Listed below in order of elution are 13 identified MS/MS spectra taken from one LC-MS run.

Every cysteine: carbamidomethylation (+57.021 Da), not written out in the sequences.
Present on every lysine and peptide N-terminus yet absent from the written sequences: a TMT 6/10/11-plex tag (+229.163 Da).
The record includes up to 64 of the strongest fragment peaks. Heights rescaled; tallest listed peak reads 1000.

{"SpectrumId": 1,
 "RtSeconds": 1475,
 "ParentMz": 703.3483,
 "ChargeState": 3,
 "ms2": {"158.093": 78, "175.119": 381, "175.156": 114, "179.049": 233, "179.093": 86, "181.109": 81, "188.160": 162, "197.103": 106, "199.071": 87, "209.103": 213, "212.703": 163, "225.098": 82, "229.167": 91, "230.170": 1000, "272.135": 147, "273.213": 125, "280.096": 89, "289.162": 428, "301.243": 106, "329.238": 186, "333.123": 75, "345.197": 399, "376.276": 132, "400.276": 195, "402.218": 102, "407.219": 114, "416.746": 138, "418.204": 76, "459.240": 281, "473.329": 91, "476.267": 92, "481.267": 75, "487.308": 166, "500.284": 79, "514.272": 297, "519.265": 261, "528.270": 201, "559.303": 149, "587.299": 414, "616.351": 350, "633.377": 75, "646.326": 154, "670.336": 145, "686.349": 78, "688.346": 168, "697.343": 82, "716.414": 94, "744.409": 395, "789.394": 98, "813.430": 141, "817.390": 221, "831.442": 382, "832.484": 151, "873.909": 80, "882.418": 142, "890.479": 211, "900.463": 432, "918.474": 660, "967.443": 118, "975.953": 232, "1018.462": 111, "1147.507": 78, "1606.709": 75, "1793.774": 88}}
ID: DGGQTESNEEGKENR (99%)
Elemental formula: C78[13C]8H140N24[15N]2O35
Interpreted peaks: 175.119 [y1], 289.162 [y2], 418.204 [y3], 832.484 [y5], 416.746 [y5++], 481.267 [y6++], 646.326 [y9++], 882.418 [y14++], 345.197 [b1], 402.218 [b2], 459.240 [b3], 587.299 [b4], 688.346 [b5], 817.390 [b6], 1018.462 [b8], 1147.507 [b9], 158.093 [y1-NH3], 272.135 [y2-NH3], 873.909 [y14-NH3++], 670.336 [b5-H2O], 559.303 [a4], 789.394 [a6], 697.343 [precursor-H2O+++], 230.170 [tag ion]

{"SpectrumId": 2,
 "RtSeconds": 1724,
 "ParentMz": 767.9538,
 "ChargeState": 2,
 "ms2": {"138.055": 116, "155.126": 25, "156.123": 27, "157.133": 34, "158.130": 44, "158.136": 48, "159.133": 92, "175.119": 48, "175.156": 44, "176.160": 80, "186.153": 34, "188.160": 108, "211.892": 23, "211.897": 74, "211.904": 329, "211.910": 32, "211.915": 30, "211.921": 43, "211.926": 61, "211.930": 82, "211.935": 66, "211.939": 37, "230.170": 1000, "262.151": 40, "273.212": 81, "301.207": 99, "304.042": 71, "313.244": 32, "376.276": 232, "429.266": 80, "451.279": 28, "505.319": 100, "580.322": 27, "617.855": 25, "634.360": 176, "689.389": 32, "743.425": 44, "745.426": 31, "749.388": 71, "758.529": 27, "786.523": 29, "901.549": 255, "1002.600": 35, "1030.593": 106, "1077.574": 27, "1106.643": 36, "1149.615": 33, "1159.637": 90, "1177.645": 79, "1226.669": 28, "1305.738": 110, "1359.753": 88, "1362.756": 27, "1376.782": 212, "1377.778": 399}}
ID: AQKDEEK (99%)
Elemental formula: C58[13C]12H118N13[15N]3O21; From protein: Tropomyosin alpha-1 chain (Tpm1, P58771)
Interpreted peaks: 376.276 [y1], 505.319 [y2], 634.360 [y3], 749.388 [y4], 1106.643 [y5], 617.855 [y6++], 301.207 [b1], 429.266 [b2], 786.523 [b3], 901.549 [b4], 451.279 [b4++], 1030.593 [b5], 1159.637 [b6], 580.322 [b6++], 273.212 [a1], 758.529 [a3], 1002.600 [a5], 230.170 [tag ion]

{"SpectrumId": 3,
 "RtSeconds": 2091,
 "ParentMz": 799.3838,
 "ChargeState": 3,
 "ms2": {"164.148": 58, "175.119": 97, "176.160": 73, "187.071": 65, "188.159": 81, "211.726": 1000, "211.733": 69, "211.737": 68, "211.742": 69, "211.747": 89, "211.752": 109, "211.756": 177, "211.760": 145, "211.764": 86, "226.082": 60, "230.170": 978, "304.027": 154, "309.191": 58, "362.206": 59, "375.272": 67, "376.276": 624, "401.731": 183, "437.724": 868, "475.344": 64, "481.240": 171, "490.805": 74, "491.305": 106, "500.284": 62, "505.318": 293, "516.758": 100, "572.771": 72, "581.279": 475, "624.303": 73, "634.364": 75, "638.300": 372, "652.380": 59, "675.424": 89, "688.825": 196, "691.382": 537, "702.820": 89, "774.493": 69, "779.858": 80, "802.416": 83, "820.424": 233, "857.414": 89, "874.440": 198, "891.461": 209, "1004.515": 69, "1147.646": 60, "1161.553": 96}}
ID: RMQNDSAENETAEGEEK (99%)
Elemental formula: C90[13C]8H160N26[15N]2O39S; From protein: Caldesmon 1 (Cald1, E9QA15)
Interpreted peaks: 376.276 [y1], 505.318 [y2], 634.364 [y3], 691.382 [y4], 820.424 [y5], 891.461 [y6], 874.440 [b5], 437.724 [b5++], 481.240 [b6++], 516.758 [b7++], 1161.553 [b8], 581.279 [b8++], 638.300 [b9++], 702.820 [b10++], 802.416 [y5-H2O], 500.284 [b2-NH3], 857.414 [b5-NH3], 572.771 [b8-NH3++], 779.858 [b12-H2O++], 187.071 [EG internal], 230.170 [tag ion]

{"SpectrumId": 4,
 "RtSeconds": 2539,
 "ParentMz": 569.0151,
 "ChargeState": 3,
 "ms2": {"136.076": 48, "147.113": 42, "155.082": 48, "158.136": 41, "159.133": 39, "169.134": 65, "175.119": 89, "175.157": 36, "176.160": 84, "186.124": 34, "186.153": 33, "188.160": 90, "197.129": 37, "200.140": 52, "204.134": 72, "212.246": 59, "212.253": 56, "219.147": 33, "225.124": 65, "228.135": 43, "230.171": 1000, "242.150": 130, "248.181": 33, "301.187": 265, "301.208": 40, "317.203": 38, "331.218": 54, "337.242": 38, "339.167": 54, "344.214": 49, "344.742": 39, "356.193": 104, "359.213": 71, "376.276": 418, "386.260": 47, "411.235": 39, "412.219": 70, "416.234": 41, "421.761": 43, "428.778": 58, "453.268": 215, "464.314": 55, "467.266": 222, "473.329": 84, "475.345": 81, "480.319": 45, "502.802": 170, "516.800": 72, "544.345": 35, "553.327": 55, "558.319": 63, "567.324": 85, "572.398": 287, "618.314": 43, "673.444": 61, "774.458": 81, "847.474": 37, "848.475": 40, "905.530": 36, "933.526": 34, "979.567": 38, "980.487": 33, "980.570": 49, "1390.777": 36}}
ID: EKGCVTPVK (99%)
Elemental formula: C67[13C]12H136N15[15N]3O20S; From protein: Procathepsin L (Ctsl, P06797)
Interpreted peaks: 376.276 [y1], 475.345 [y2], 572.398 [y3], 673.444 [y4], 359.213 [b1], 933.526 [b4], 467.266 [b4++], 516.800 [b5++], 567.324 [b6++], 558.319 [b6-H2O++], 331.218 [a1], 905.530 [a4], 230.171 [tag ion]

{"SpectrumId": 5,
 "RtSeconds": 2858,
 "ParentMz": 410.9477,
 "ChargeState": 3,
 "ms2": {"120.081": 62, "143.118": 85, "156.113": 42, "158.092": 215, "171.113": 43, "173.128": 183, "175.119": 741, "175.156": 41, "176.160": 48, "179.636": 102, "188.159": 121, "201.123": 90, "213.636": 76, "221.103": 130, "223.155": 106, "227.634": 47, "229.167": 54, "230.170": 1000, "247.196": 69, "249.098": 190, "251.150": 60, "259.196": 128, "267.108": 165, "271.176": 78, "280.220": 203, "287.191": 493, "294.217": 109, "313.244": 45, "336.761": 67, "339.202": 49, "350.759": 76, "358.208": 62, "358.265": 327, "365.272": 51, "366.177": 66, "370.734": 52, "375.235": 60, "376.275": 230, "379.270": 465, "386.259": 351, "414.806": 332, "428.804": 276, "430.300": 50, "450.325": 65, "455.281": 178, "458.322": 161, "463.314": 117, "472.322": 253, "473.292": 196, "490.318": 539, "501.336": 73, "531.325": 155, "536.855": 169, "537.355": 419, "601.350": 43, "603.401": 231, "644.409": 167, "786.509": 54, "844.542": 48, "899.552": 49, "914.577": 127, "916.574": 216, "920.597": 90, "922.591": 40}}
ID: KLGVSIR (99%)
Elemental formula: C50[13C]8H105N13[15N]2O13
Interpreted peaks: 175.119 [y1], 375.235 [y3], 531.325 [y5], 644.409 [y6], 294.217 [b1++], 350.759 [b2++], 379.270 [b3++], 428.804 [b4++], 472.322 [b5++], 158.092 [y1-NH3], 271.176 [y2-NH3], 358.208 [y3-NH3], 463.314 [b5-H2O++], 230.170 [tag ion]

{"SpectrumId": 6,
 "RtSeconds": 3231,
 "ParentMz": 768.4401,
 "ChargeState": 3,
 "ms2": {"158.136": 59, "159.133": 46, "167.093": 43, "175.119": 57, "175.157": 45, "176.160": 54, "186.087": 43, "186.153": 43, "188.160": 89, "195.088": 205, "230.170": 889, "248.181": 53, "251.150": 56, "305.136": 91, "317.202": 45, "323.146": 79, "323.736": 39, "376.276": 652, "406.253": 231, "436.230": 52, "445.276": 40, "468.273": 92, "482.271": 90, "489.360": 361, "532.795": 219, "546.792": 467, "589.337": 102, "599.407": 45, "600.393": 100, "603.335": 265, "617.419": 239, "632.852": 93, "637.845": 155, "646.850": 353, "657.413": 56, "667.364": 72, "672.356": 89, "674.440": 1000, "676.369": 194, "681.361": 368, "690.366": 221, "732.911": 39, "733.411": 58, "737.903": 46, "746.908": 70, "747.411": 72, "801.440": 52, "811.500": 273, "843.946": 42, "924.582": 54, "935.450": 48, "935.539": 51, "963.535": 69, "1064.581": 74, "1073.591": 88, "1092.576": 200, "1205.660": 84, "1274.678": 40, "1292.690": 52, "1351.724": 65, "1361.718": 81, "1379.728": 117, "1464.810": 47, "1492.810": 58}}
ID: SKCEELSSLHGQLK (99%)
Elemental formula: C91[13C]12H174N23[15N]3O30S
Interpreted peaks: 376.276 [y1], 489.360 [y2], 617.419 [y3], 674.440 [y4], 811.500 [y5], 406.253 [y5++], 924.582 [y6], 317.202 [b1], 963.535 [b4], 482.271 [b4++], 1092.576 [b5], 546.792 [b5++], 1205.660 [b6], 603.335 [b6++], 1292.690 [b7], 646.850 [b7++], 1379.728 [b8], 690.366 [b8++], 1492.810 [b9], 746.908 [b9++], 843.946 [b11++], 599.407 [y3-H2O], 600.393 [y3-NH3], 657.413 [y4-NH3], 1274.678 [b7-H2O], 637.845 [b7-H2O++], 1361.718 [b8-H2O], 681.361 [b8-H2O++], 737.903 [b9-H2O++], 935.539 [a4], 1064.581 [a5], 1351.724 [a8], 1464.810 [a9], 167.093 [HG-CO internal], 186.087 [GQ internal], 195.088 [HG internal], 251.150 [LH internal], 323.146 [HGQ internal], 436.230 [LHGQ internal], 230.170 [tag ion], 747.411 [b9++ isotope]

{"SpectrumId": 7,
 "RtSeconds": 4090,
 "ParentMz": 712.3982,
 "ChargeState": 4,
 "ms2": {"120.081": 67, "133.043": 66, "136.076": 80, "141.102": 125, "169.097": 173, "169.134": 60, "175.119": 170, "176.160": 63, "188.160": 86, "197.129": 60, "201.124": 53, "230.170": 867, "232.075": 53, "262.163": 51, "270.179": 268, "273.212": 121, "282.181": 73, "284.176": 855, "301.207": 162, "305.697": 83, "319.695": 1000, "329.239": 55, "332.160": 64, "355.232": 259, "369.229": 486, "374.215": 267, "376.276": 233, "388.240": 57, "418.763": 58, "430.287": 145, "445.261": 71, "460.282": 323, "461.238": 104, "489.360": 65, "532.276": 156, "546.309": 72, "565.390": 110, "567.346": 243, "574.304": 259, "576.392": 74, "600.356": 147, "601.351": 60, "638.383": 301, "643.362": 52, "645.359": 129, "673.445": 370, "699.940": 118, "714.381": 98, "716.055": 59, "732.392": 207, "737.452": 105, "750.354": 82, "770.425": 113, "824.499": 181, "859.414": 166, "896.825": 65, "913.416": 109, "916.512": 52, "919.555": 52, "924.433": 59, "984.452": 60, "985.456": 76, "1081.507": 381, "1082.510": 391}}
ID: ACALSIAESCRPGDKVPSIK (99%)
Elemental formula: C114[13C]12H215N30[15N]3O36S2; From protein: Succinate dehydrogenase [ubiquinone] flavoprotein subunit, mitochondrial (Sdha, Q8K2B3)
Interpreted peaks: 376.276 [y1], 489.360 [y2], 576.392 [y3], 673.445 [y4], 565.390 [y6++], 699.940 [y9++], 601.351 [y12+++], 301.207 [b1], 461.238 [b2], 532.276 [b3], 645.359 [b4], 732.392 [b5], 916.512 [b7], 859.414 [b14++], 714.381 [b5-H2O], 273.212 [a1], 133.043 [Imm-C(cam)], 230.170 [tag ion]

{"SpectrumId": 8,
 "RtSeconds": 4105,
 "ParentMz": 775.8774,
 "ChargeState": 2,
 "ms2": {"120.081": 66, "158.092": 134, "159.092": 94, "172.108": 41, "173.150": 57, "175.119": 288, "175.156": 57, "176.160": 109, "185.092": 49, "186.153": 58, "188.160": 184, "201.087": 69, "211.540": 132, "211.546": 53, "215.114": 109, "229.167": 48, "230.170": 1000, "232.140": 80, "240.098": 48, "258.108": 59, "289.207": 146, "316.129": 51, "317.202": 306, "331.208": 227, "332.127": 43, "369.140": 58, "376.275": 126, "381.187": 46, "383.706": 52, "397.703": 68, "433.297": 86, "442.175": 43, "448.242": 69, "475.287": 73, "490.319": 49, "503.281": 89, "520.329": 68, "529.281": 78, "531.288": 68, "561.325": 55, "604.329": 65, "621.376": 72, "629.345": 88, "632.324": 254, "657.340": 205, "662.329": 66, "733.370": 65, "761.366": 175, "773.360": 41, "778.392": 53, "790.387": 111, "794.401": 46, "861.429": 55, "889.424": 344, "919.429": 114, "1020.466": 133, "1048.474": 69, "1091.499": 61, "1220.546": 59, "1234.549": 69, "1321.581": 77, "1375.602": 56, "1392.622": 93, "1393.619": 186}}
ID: SWEEQMAEVGR (99%)
Elemental formula: C63[13C]4H104N17[15N]O22S; From protein: Transcription factor A, mitochondrial (Tfam, P40630)
Interpreted peaks: 175.119 [y1], 232.140 [y2], 331.208 [y3], 531.288 [y5], 662.329 [y6], 790.387 [y7], 919.429 [y8], 1048.474 [y9], 1234.549 [y10], 317.202 [b1], 503.281 [b2], 632.324 [b3], 761.366 [b4], 889.424 [b5], 1020.466 [b6], 1091.499 [b7], 1220.546 [b8], 158.092 [y1-NH3], 215.114 [y2-NH3], 773.360 [y7-NH3], 289.207 [a1], 475.287 [a2], 604.329 [a3], 733.370 [a4], 861.429 [a5], 201.087 [AE internal], 240.098 [EQ-H2O internal], 258.108 [EQ internal], 316.129 [WE internal], 332.127 [MAE internal], 159.092 [Imm-W], 230.170 [tag ion]

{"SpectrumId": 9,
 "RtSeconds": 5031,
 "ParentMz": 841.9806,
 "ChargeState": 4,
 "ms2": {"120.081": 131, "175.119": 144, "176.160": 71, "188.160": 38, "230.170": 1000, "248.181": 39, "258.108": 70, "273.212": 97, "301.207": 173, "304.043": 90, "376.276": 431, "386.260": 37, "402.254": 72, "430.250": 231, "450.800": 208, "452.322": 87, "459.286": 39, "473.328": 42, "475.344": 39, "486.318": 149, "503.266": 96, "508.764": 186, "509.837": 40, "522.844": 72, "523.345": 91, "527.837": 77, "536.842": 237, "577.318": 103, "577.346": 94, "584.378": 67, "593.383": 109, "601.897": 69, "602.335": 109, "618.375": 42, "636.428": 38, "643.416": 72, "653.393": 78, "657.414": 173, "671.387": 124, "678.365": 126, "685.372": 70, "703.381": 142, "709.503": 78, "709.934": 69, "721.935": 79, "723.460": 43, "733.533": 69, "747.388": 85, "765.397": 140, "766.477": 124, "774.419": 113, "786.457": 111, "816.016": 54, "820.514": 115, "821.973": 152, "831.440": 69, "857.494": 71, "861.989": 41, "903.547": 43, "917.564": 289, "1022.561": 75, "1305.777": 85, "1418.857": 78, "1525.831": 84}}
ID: AKLEATLQEEAAIQQEHLEELKR (99%)
Elemental formula: C139[13C]12H253N36[15N]3O46; From protein: Mitochondrial proton/calcium exchanger protein (Letm1, Q9Z2I0)
Interpreted peaks: 175.119 [y1], 903.547 [y5], 577.346 [y7++], 861.989 [y12++], 301.207 [b1], 450.800 [b4++], 486.318 [b5++], 536.842 [b6++], 593.383 [b7++], 657.414 [b8++], 721.935 [b9++], 786.457 [b10++], 821.973 [b11++], 857.494 [b12++], 527.837 [b6-H2O++], 584.378 [b7-H2O++], 273.212 [a1], 230.170 [tag ion]

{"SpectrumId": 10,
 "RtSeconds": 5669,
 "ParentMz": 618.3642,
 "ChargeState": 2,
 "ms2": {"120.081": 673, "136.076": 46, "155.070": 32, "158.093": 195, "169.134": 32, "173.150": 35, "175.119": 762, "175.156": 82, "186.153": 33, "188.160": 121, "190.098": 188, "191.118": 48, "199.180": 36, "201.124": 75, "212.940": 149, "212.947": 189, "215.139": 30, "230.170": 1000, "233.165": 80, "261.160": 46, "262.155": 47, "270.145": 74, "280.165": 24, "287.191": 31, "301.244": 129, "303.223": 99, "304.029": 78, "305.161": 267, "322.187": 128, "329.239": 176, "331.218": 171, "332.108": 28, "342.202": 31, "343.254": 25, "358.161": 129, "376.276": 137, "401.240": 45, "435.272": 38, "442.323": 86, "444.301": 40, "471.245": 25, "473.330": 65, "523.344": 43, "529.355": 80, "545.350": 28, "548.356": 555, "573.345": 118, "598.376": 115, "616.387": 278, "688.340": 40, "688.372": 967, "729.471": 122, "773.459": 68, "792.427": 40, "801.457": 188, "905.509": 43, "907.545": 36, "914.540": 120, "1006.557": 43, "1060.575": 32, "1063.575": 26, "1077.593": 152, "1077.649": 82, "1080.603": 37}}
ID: TLEDILFR (99%)
Elemental formula: C54[13C]4H95N12[15N]O16; From protein: Fibrinogen gamma chain (Fgg, Q8VCM7)
Interpreted peaks: 175.119 [y1], 322.187 [y2], 435.272 [y3], 548.356 [y4], 792.427 [y6], 905.509 [y7], 331.218 [b1], 444.301 [b2], 573.345 [b3], 688.372 [b4], 801.457 [b5], 914.540 [b6], 158.093 [y1-NH3], 305.161 [y2-NH3], 303.223 [a1], 545.350 [a3], 773.459 [a5], 233.165 [LF-CO internal], 261.160 [LF internal], 342.202 [DIL internal], 358.161 [LED internal], 471.245 [LEDI internal], 120.081 [Imm-F], 230.170 [tag ion]

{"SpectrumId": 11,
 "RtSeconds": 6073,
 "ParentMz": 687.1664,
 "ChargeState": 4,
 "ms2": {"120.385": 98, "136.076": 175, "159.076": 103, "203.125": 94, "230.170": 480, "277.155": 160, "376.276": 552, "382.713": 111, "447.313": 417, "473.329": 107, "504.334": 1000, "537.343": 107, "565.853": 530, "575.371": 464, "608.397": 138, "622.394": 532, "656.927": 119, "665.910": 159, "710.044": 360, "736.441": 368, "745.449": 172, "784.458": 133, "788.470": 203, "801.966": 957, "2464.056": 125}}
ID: KEPLFGISTGNIITGLAAGAK (90%)
Elemental formula: C117[13C]12H216N27[15N]3O34; From protein: Carbamoyl-phosphate synthase [ammonia], mitochondrial (Cps1, Q8C196)
Interpreted peaks: 376.276 [y1], 447.313 [y2], 504.334 [y3], 575.371 [y4], 537.343 [b5++], 565.853 [b6++], 622.394 [b7++], 665.910 [b8++], 801.966 [b11++], 159.076 [TG internal], 230.170 [tag ion]

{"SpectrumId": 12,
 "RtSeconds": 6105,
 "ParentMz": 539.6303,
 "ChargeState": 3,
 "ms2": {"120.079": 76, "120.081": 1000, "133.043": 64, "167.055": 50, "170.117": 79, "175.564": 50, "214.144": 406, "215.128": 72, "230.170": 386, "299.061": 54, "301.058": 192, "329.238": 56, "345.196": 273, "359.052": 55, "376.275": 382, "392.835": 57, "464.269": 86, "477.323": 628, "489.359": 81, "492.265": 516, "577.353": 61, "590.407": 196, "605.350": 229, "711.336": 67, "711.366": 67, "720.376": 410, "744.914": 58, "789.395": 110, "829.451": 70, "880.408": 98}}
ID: DFIDCFLTK (99%)
Elemental formula: C69[13C]8H119N13[15N]2O20S; From protein: Cytochrome P450 2F2 (Cyp2f2, P33267)
Interpreted peaks: 376.275 [y1], 477.323 [y2], 590.407 [y3], 345.196 [b1], 492.265 [b2], 605.350 [b3], 720.376 [b4], 880.408 [b5], 464.269 [a2], 577.353 [a3], 120.081 [Imm-F], 133.043 [Imm-C(cam)], 230.170 [tag ion]

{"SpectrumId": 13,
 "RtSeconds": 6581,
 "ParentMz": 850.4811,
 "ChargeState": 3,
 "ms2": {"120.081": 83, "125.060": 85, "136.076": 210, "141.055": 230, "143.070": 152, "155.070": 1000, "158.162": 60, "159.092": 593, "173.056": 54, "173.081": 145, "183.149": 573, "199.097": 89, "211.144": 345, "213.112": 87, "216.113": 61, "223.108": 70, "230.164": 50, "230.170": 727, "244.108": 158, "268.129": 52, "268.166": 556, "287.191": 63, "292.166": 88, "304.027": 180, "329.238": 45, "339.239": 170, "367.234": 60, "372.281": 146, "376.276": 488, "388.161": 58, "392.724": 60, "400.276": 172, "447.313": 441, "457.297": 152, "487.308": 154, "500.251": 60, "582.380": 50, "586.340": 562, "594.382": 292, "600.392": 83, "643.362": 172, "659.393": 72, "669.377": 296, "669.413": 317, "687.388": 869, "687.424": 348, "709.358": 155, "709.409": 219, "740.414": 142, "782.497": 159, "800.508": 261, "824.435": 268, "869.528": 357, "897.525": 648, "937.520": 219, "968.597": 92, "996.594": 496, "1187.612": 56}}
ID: GIGETPIVPLGVSYIDDFAK (99%)
Elemental formula: C113[13C]8H191N23[15N]2O34; From protein: Solute carrier organic anion transporter family member 1B2 (Slco1b2, Q9JJL3)
Interpreted peaks: 376.276 [y1], 447.313 [y2], 594.382 [y3], 709.409 [y4], 824.435 [y5], 937.520 [y6], 1187.612 [y8], 287.191 [b1], 400.276 [b2], 457.297 [b3], 586.340 [b4], 687.388 [b5], 897.525 [b7], 996.594 [b8], 669.377 [b5-H2O], 372.281 [a2], 659.393 [a5], 869.528 [a7], 968.597 [a8], 183.149 [PI-CO internal], 211.144 [PI internal], 268.166 [PLG internal], 367.234 [VPLG internal], 120.081 [Imm-F], 136.076 [Imm-Y], 230.170 [tag ion]

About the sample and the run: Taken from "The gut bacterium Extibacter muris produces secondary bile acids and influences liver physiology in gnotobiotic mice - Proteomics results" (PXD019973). Taxon: Mus musculus. Experimental condition: material: liver. The proteins underwent trypsin digestion. Acquisition instrument: Q Exactive HF.